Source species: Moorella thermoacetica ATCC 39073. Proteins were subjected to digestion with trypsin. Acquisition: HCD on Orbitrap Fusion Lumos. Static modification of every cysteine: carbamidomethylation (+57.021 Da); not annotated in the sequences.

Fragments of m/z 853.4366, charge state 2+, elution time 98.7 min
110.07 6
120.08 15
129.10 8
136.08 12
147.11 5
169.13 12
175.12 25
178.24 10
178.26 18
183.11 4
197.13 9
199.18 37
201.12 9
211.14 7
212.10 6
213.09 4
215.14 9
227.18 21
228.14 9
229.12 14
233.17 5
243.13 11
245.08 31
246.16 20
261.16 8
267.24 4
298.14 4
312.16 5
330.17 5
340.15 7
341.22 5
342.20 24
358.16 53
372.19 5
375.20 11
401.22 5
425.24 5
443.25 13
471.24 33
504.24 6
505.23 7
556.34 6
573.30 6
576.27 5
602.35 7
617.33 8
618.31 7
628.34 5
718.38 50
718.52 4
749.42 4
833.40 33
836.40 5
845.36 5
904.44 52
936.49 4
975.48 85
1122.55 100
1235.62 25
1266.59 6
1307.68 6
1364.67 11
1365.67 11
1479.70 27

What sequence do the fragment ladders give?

From precursor m/z 853.4366 and charge 2+, the neutral mass comes to 1704.859 Da.

In the y series, reading runs from the C-terminus and begins at water plus a proton (19.018):
y1 175.12: +156.10 = R
y2 246.16: +71.04 = A
y3 375.20: +129.04 = E
y4 504.24: +129.04 = E
y5 617.33: +113.09 = L/I
y6 718.38: +101.05 = T
y7 833.40: +115.02 = D
y8 904.44: +71.04 = A
y9 975.48: +71.04 = A
y10 1122.55: +147.07 = F
y11 1235.62: +113.07 = L/I
y12 1364.67: +129.05 = E
y13 1479.70: +115.03 = D
From the last y ion to the intact peptide (MH+): 226.17 = tentatively L/I + L/I

The b series goes from the N-terminus, and its starting value is a proton (1.007):
b2 227.18: +226.17 = tentatively L/I + L/I
b3 342.20: +115.02 = D
b4 471.24: +129.04 = E

That gives (226.17 Da)DELFAADTLEEAR; these steps do not settle the rest. L = Leu or Ile.

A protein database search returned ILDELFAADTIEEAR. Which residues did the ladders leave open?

226.17 = IL (calculated 226.168)
Calculated mass 1704.857 Da; observed 1704.859 Da.

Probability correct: 0.99
Identified fragments: F immonium 120.08 | y1 175.12 | int TI-H2O 197.13 | a2 199.18 | int LD-CO 201.12 | int TI 215.14 | b2 227.18 | int LD 229.12 | int LF-CO 233.17 | int EL 243.13 | int DE 245.08 | y2 246.16 | int LF 261.16 | int DTI-H2O 312.16 | int DTI 330.17 | int LDE-H2O 340.15 | b3 342.20 | int LDE 358.16 | y3 375.20 | a4 443.25 | b4 471.24 | y4 504.24 | int DELF 505.23 | y5 617.33 | y11^2 618.31 | y6 718.38 | y7 833.40 | y8 904.44 | y9 975.48 | y10 1122.55 | y11 1235.62 | y12 1364.67 | y12+i 1365.67 | y13 1479.70